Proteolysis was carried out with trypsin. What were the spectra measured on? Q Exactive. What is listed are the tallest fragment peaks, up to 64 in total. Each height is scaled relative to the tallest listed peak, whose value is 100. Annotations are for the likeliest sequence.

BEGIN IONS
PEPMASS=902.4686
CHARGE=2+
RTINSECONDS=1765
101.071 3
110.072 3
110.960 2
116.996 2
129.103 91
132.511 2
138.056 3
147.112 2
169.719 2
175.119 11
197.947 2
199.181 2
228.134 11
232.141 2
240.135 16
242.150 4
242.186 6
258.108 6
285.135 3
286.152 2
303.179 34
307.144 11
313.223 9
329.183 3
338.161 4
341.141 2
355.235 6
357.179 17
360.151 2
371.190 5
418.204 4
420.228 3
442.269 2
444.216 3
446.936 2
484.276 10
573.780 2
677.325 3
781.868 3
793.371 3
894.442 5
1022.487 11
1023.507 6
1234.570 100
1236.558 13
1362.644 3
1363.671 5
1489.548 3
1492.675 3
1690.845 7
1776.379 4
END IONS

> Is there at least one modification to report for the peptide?
Modifications to report: none.

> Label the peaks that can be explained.
175.119 y1 | 232.141 y2 | 303.179 y3 | 418.204 y4 | 793.371 y7 | 894.442 y8 | 1022.487 y9 | 1234.570 y11 | 1362.644 y12 | 781.868 y14^2 | 1690.845 y15 | 242.186 b2 | 313.223 b3 | 442.269 b4 | 286.152 y3-NH3 | 329.183 internal KAE | 101.071 Q immonium

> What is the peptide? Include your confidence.
- IKAEKPDQTFVEDAGR (confidence 99%)

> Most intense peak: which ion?
The ion y11 accounts for m/z 1234.570: the last 11 residues (PDQTFVEDAGR), charge 1+.